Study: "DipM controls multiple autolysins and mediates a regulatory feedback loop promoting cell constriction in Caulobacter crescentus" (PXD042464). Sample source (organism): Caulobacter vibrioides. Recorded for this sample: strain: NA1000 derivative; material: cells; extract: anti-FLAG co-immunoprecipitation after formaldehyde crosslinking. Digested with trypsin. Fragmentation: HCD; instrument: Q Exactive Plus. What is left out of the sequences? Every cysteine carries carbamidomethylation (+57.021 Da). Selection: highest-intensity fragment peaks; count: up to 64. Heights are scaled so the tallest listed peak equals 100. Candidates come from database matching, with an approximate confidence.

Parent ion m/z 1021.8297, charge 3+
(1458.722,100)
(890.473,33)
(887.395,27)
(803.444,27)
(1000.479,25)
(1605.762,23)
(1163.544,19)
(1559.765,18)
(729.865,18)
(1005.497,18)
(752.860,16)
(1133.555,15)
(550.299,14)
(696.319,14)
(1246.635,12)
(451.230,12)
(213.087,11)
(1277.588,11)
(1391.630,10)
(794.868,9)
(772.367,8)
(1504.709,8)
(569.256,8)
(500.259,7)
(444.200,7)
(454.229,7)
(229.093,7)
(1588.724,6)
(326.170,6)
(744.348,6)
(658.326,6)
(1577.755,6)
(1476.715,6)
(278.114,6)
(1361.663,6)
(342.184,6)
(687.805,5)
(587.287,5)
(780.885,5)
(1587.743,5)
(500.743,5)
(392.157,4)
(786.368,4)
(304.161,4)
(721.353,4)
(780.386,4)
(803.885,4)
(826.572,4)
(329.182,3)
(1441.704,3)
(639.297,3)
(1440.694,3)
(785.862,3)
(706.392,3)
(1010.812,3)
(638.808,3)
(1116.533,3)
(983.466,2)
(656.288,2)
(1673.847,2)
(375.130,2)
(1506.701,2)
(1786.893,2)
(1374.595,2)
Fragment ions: y2 at 304.161 | y3 at 451.230 | y4 at 550.299 | y6 at 706.392 | y7 at 803.444 | y8 at 890.473 | y9 at 1005.497 | y10 at 1133.555 | y11 at 1246.635 | y12 at 1361.663 | y13 at 1458.722 | y13(2+) at 729.865 | y14 at 1559.765 | y14(2+) at 780.386 | y16 at 1786.893 | b3 at 342.184 | b5 at 500.259 | b6 at 587.287 | b7 at 658.326 | b8 at 772.367 | b9 at 887.395 | b9(2+) at 444.200 | b10 at 1000.479 | b10(2+) at 500.743 | b11 at 1163.544 | b12 at 1277.588 | b12(2+) at 639.297 | b13 at 1391.630 | b13(2+) at 696.319 | b14 at 1504.709 | b14(2+) at 752.860 | b15 at 1605.762 | y10-NH3 at 1116.533 | y13-NH3 at 1441.704 | y13-NH3(2+) at 721.353 | b13-NH3 at 1374.595 | b13-NH3(2+) at 687.805 | b14-NH3(2+) at 744.348 | b15-H2O at 1587.743 | b15-NH3 at 1588.724 | b15-NH3(2+) at 794.868 | a14 at 1476.715 | a15 at 1577.755 | internal PD at 213.087 | internal NN at 229.093 | internal YN at 278.114 | internal PDL at 326.170 | internal NLT at 329.182 | internal YNN at 392.157 | internal PDLQ at 454.229 | internal PDLQD at 569.256 | internal PDLQDS at 656.288 | y14(2+) isotope at 780.885
Match: RANSASANDLYNNLTPDLQDSPGVVFER
Conf.: 99%
PTMs: none
Calculated monoisotopic mass: 3062.4694 Da
Mass error: -0.7 ppm
Share of listed intensity explained: 95%
Backbone bonds with an ion: 22 of 27
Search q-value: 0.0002
Species: Caulobacter vibrioides
Neutral mass: 3062.467 Da
Termini: one end was not made by the enzyme
Residues the ladder does not order: R1-N3, S4-A5, G23-V24, E27-R28